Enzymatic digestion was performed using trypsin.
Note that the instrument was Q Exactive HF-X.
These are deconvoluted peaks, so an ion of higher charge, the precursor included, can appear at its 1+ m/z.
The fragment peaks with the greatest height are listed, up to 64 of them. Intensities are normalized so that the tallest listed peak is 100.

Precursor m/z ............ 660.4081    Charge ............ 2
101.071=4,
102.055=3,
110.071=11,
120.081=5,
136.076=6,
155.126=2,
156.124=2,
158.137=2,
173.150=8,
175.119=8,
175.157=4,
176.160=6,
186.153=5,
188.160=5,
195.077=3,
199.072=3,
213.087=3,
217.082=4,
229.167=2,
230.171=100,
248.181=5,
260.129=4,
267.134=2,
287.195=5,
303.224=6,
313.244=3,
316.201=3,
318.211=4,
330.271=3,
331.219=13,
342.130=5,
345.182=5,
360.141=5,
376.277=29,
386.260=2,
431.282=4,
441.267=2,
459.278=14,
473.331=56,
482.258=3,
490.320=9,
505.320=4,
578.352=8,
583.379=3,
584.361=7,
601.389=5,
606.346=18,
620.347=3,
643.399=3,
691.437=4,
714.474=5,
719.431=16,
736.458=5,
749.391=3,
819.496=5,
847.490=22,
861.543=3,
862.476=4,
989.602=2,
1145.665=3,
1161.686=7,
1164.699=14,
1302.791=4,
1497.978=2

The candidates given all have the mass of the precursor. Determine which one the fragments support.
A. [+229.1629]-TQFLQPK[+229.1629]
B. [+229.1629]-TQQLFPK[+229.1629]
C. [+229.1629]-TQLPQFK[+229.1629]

A, sequence [+229.1629]-TQFLQPK[+229.1629].

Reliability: very high, 99%
Identified fragments:
* 376.277 = y1
* 473.331 = y2
* 601.389 = y3
* 714.474 = y4
* 861.543 = y5
* 989.602 = y6
* 331.219 = b1
* 459.278 = b2
* 606.346 = b3
* 719.431 = b4
* 847.490 = b5
* 583.379 = y3-H2O
* 584.361 = y3-NH3
* 441.267 = b2-H2O
* 303.224 = a1
* 431.282 = a2
* 578.352 = a3
* 691.437 = a4
* 819.496 = a5
* 101.071 = imm(Q)
* 120.081 = imm(F)
* 230.171 = cleaved tag